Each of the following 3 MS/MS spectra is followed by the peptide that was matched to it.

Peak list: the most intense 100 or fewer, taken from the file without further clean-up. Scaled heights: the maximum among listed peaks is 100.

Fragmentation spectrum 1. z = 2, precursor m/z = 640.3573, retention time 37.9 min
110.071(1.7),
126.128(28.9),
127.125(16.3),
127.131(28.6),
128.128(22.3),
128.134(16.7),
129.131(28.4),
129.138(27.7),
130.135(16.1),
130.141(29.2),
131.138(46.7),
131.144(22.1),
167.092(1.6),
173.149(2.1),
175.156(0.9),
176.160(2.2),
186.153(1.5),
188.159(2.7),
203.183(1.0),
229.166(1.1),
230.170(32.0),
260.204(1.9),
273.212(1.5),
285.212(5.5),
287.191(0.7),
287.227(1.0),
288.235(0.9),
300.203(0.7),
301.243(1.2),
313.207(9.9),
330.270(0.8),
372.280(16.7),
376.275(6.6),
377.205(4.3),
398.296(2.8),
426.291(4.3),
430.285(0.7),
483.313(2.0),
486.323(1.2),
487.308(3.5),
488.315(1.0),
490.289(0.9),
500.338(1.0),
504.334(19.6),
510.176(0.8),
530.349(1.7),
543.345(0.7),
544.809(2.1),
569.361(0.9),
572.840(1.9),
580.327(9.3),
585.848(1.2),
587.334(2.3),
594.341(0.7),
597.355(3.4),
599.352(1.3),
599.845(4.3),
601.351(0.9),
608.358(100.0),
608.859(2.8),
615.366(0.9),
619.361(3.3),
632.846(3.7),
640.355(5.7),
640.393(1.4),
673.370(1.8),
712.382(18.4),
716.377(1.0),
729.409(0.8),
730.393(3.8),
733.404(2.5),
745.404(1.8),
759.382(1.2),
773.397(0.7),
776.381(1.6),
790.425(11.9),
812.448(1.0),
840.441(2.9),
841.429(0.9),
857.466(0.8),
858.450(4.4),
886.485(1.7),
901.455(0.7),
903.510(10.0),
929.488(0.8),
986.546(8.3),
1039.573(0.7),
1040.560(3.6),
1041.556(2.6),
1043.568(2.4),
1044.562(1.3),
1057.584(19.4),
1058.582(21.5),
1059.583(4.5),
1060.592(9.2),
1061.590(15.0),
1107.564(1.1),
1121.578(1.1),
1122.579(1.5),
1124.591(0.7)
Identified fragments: 376.275 = y1 | 504.334 = y2 | 619.361 = y3 | 733.404 = y4 | 790.425 = y5 | 903.510 = y6 | 377.205 = b1 | 490.289 = b2 | 776.381 = b5 | 486.323 = y2-H2O | 487.308 = y2-NH3 | 601.351 = y3-H2O | 716.377 = y4-NH3 | 773.397 = y5-NH3 | 886.485 = y6-NH3 | 426.291 = b2-CH4SO | 483.313 = b3-CH4SO | 597.355 = b4-CH4SO | 712.382 = b5-CH4SO | 840.441 = b6-CH4SO | 608.358 = precursor-CH4SO²⁺ | 640.355 = precursor²⁺ | 230.170 = whole tag | 126.128 = reporter | 127.125 = reporter | 127.131 = reporter | 128.128 = reporter | 128.134 = reporter | 129.131 = reporter | 129.138 = reporter | 130.135 = reporter | 130.141 = reporter | 131.138 = reporter | 131.144 = reporter | 488.315 = y2-NH3+i | 608.859 = precursor-CH4SO²⁺+i
Top hit: (+229.16)-M(+15.99)IGNDQK(+229.16), very high, 99%
Mods: a TMT 6/10/11-plex tag on the N-terminus, oxidation on M1 and a TMT 6/10/11-plex tag on K7; Monoisotopic mass: 1278.7008 Da; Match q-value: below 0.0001; Order taken from the database: none

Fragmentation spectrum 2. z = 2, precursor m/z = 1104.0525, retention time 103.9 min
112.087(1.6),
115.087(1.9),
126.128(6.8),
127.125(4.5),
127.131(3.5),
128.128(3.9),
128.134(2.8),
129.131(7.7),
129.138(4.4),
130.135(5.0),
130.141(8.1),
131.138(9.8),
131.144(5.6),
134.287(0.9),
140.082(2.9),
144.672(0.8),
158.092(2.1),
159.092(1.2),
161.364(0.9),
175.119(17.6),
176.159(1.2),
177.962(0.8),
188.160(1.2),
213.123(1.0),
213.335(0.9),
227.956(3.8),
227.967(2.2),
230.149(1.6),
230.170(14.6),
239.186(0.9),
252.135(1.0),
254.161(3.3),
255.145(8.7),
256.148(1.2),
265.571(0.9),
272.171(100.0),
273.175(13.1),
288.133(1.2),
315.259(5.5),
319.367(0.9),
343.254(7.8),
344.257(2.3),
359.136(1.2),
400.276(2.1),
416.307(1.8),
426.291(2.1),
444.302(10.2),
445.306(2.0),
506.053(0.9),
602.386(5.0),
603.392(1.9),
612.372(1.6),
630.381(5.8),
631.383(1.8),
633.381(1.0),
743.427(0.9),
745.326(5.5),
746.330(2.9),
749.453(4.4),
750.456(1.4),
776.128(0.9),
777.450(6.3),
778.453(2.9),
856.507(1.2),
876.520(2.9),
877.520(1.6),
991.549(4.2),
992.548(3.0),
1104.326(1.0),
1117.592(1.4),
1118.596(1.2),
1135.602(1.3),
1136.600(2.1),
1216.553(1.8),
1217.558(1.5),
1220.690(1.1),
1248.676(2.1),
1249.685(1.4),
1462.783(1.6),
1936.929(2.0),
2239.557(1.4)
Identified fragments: 175.119 = y1 | 272.171 = y2 | 745.326 = y6 | 1216.553 = y11 | 343.254 = b1 | 444.302 = b2 | 630.381 = b3 | 777.450 = b4 | 876.520 = b5 | 991.549 = b6 | 1135.602 = b8 | 1248.676 = b9 | 1462.783 = b11 | 158.092 = y1-NH3 | 254.161 = y2-H2O | 255.145 = y2-NH3 | 426.291 = b2-H2O | 612.372 = b3-H2O | 1117.592 = b8-H2O | 315.259 = a1 | 416.307 = a2 | 602.386 = a3 | 749.453 = a4 | 1220.690 = a9 | 288.133 = internal-TW | 359.136 = internal-DGW | 112.087 = Imm-R-NH3 | 159.092 = Imm-W | 230.170 = whole tag | 126.128 = reporter | 127.125 = reporter | 127.131 = reporter | 128.128 = reporter | 128.134 = reporter | 129.131 = reporter | 129.138 = reporter | 130.135 = reporter | 130.141 = reporter | 131.138 = reporter | 131.144 = reporter | 256.148 = y2-NH3+i | 273.175 = y2+i | 344.257 = b1+i | 445.306 = b2+i | 603.392 = a3+i | 631.383 = b3+i | 746.330 = y6+i | 750.456 = a4+i | 778.453 = b4+i | 877.520 = b5+i | 992.548 = b6+i | 1118.596 = b8-H2O+i | 1217.558 = y11+i | 1249.685 = b9+i
Top hit: (+229.16)-LTWFVDSGLVDGWDDPR, very high, 99%
Mods: a TMT 6/10/11-plex tag on the N-terminus; Monoisotopic mass: 2206.0898 Da; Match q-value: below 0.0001; Order taken from the database: S7-G8, V10-D11, G12-D15

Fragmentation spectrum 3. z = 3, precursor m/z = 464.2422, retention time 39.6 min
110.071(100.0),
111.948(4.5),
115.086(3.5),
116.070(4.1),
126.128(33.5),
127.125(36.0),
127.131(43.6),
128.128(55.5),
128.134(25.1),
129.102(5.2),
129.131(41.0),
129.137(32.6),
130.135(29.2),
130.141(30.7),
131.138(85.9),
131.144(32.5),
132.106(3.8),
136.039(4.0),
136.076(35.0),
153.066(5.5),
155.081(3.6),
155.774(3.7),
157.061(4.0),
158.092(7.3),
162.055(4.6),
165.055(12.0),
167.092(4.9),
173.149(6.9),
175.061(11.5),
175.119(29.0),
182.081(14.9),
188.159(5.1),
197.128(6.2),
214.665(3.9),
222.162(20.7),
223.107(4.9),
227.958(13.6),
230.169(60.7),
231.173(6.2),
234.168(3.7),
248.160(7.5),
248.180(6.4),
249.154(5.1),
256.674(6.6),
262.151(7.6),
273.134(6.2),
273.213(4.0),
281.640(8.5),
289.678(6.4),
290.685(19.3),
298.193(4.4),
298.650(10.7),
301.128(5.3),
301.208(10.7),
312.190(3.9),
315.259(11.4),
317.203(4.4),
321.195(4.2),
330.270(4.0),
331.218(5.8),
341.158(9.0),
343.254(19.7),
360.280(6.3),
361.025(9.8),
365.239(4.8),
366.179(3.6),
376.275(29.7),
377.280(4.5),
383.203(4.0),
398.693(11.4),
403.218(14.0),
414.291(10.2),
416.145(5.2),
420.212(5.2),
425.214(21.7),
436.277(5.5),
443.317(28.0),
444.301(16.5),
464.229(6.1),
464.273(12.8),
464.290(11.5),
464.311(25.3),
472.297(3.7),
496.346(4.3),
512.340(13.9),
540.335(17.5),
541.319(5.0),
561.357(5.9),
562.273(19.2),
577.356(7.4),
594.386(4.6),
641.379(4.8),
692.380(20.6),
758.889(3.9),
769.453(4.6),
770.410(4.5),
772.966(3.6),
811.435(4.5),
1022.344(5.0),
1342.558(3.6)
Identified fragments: 175.119 = y1 | 262.151 = y2 | 425.214 = y3 | 562.273 = y4 | 281.640 = y4²⁺ | 301.208 = b1 | 414.291 = b2 | 577.356 = b3 | 692.380 = b4 | 158.092 = y1-NH3 | 811.435 = b5-H2O | 273.213 = a1 | 110.071 = Imm-H | 136.076 = Imm-Y | 230.169 = whole tag | 126.128 = reporter | 127.125 = reporter | 127.131 = reporter | 128.128 = reporter | 128.134 = reporter | 129.131 = reporter | 129.137 = reporter | 130.135 = reporter | 130.141 = reporter | 131.138 = reporter | 131.144 = reporter | 231.173 = whole tag+i
Top hit: (+229.16)-AIYDHHYSR, very high, 99%
Mods: a TMT 6/10/11-plex tag on the N-terminus; Monoisotopic mass: 1389.6992 Da; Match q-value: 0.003; Order taken from the database: none

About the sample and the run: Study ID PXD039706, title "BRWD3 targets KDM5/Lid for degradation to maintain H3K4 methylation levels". Source organism: Drosophila melanogaster. 18-24 h embryos lysed in NP40 buffer; anti-HA magnetic bead IP; methanol/chloroform precipitation, trypsin digestion, TMT10plex labelling, pooled; MudPIT (C18/SCX) nanoLC-MS/MS with data-dependent HCD on Orbitrap. Recorded for this sample: material: embryos; time: 18-24 h after egg laying; extract: anti-HA immunoprecipitation; mixed conditions: BRWD3-HA IP and Oregon-R control IP, 3 replicates each. Protease for the digest: trypsin. Acquisition: HCD on Orbitrap Fusion.